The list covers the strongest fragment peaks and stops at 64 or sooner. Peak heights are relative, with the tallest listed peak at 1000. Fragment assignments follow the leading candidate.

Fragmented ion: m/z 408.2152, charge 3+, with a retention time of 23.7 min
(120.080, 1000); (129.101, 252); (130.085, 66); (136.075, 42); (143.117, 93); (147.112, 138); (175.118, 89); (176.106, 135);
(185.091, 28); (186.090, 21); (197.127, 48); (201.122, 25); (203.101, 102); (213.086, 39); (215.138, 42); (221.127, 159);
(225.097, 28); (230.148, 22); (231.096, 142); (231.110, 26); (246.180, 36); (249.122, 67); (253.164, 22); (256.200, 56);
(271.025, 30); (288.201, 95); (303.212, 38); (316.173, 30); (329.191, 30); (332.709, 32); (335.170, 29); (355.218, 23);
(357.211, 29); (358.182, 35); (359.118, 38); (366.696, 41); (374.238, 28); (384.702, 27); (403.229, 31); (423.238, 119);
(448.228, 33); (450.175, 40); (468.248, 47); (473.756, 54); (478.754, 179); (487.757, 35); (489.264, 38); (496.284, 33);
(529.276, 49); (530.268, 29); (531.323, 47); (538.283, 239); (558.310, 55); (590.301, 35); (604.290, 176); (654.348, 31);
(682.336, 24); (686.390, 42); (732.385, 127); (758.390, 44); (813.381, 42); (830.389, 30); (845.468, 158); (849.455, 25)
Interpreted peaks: y1 +K = 147.112, y2 +V = 246.180, y3 +Q = 374.238, y4 +D = 489.264, y5 +D = 604.290, y6 +K = 732.385, y6^2 = 366.696, y7 +L = 845.468, y7^2 = 423.238, y8^2 +E = 487.757, y9^2 +T = 538.283, b2 +FT = 249.122, y1-18 = 129.101, y1-17 = 130.085, y3-17 = 357.211, y6-17^2 = 358.182, y8-18^2 = 478.754, y9-18^2 = 529.276, b2-18 = 231.110, a2 = 221.127, internal-TE-28 = 203.101, internal-TE-18 = 213.086, internal-TE = 231.096, internal-DDQ = 359.118, immonium F = 120.080
Peptide: FTELKDDQVK
Certainty: near certain, 99%
Competing matches: none
Modified residues: none | Calculated mass: 1221.6241 Da | Intensity explained: 67% | Cleavages seen: 9 of 9 | Peptide ends: one end was not made by the enzyme | Order taken from the database: none

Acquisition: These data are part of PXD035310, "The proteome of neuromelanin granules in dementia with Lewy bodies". The biological material was derived from Homo sapiens. Digestion enzyme: trypsin. Spectra were recorded on Orbitrap Fusion Lumos using HCD fragmentation.